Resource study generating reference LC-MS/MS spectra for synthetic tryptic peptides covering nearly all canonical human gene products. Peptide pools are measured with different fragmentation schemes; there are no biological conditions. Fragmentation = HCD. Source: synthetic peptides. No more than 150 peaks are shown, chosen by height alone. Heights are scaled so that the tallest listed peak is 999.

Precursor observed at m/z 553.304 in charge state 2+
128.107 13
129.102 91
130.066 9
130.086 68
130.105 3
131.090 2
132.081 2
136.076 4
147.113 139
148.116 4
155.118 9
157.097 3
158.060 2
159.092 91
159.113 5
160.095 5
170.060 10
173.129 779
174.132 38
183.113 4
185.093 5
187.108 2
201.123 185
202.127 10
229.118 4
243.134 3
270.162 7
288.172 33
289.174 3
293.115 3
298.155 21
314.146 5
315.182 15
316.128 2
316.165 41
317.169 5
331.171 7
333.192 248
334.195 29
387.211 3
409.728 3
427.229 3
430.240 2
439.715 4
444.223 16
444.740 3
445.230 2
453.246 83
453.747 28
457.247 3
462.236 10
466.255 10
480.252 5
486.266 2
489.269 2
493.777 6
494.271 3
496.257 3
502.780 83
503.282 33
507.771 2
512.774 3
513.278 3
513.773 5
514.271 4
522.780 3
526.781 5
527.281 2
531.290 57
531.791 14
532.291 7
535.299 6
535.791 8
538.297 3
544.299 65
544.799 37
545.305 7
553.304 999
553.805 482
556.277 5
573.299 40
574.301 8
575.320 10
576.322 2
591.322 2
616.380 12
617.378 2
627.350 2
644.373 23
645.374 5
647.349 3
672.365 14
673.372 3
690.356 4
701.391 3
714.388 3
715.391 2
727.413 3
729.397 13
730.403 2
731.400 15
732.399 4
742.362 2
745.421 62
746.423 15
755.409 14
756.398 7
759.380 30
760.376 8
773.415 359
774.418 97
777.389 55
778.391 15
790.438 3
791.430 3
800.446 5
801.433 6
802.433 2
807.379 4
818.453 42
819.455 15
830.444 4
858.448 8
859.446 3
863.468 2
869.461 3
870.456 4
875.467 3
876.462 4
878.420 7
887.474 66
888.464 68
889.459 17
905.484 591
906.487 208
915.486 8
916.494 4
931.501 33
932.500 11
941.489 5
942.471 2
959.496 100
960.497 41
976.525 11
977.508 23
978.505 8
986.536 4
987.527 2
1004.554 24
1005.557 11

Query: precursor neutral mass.
The m/z less the proton mass (1.00728), all multiplied by 2, is 1104.593 Da.

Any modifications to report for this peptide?
Nope.

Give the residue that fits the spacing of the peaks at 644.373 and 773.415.
The gap comes to 129.042. The residue that fits is glutamate (E), residue mass 129.043.

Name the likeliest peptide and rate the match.
TVSSRLEWK (prob. 99%)

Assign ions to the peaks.
147.113 -> y1 | 333.192 -> y2 | 462.236 -> y3 | 575.320 -> y4 | 818.453 -> y6 | 409.728 -> y6²⁺ | 905.484 -> y7 | 453.246 -> y7²⁺ | 1004.554 -> y8 | 502.780 -> y8²⁺ | 201.123 -> b2 | 531.290 -> b5 | 644.373 -> b6 | 773.415 -> b7 | 387.211 -> b7²⁺ | 959.496 -> b8 | 480.252 -> b8²⁺ | 129.102 -> y1-H2O | 130.086 -> y1-NH3 | 315.182 -> y2-H2O | 316.165 -> y2-NH3 | 444.223 -> y3-H2O | 714.388 -> y5-NH3 | 800.446 -> y6-H2O | 801.433 -> y6-NH3 | 887.474 -> y7-H2O | 888.464 -> y7-NH3 | 986.536 -> y8-H2O | 987.527 -> y8-NH3 | 493.777 -> y8-H2O²⁺ | 494.271 -> y8-NH3²⁺ | 183.113 -> b2-H2O | 513.278 -> b5-H2O | 627.350 -> b6-NH3 | 755.409 -> b7-H2O | 941.489 -> b8-H2O | 942.471 -> b8-NH3 | 173.129 -> a2 | 616.380 -> a6 | 745.421 -> a7 | 931.501 -> a8 | 544.299 -> p-H2O²⁺ | 553.304 -> p²⁺ | 159.113 -> internal VS-CO | 187.108 -> internal VS | 243.134 -> internal LE | 316.128 -> internal EW | 331.171 -> internal SSR | 430.240 -> internal VSSR | 486.266 -> internal SRLE | 159.092 -> W immonium | 130.105 -> y1-H2O isotope | 131.090 -> y1-NH3 isotope | 148.116 -> y1 isotope | 160.095 -> W immonium isotope | 174.132 -> a2 isotope | 202.127 -> b2 isotope | 317.169 -> y2-NH3 isotope | 334.195 -> y2 isotope | 445.230 -> y3-H2O isotope | 453.747 -> y7²⁺ isotope | 503.282 -> y8²⁺ isotope | 532.291 -> b5 isotope | 544.799 -> p-H2O²⁺ isotope | 545.305 -> p-H2O²⁺ 2nd isotope | 553.805 -> p²⁺ isotope | 576.322 -> y4 isotope | 617.378 -> a6 isotope | 645.374 -> b6 isotope | 715.391 -> y5-NH3 isotope | 746.423 -> a7 isotope | 774.418 -> b7 isotope | 802.433 -> y6-NH3 isotope | 819.455 -> y6 isotope | 906.487 -> y7 isotope | 932.500 -> a8 isotope | 960.497 -> b8 isotope | 1005.557 -> y8 isotope

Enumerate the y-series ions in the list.
y1, y2, y3, y4, y6, y7 and y8.

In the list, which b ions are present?
b2, b5, b6, b7 and b8.